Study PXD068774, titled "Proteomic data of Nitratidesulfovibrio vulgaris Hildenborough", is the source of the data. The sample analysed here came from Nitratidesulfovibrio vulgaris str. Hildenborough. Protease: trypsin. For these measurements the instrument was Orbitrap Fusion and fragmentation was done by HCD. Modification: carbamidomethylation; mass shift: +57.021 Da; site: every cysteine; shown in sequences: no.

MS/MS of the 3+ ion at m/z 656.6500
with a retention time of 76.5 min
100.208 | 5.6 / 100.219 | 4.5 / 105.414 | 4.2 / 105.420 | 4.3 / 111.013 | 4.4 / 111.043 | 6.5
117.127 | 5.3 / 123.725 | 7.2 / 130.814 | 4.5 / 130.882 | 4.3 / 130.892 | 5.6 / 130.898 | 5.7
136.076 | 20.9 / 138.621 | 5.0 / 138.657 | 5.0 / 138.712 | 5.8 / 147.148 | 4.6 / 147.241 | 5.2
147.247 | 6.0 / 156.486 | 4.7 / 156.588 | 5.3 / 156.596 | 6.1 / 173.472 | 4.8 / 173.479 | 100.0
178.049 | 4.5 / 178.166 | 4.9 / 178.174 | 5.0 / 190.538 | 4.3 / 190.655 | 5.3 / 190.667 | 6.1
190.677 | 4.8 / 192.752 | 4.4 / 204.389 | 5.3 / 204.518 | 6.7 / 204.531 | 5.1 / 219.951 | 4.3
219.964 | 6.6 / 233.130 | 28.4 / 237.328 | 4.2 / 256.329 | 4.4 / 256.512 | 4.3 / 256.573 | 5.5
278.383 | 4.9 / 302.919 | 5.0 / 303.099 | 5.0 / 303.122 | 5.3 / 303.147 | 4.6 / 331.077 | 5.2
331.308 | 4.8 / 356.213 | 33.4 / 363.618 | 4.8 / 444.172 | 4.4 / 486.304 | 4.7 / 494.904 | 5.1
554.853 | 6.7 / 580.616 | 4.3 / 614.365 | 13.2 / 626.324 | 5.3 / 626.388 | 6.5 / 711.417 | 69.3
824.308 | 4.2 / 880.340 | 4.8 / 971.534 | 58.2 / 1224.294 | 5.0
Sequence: LCDTMGYGVPYPGATLPR
Estimated confidence: low
Also possible: none
Precursor neutral mass: 1966.928 Da
Identified fragments: 711.417 is y7, 971.534 is y9, 356.213 is y7^2, 136.076 is Y immonium, 614.365 is y6, 880.340 is b8-H2O, 486.304 is y4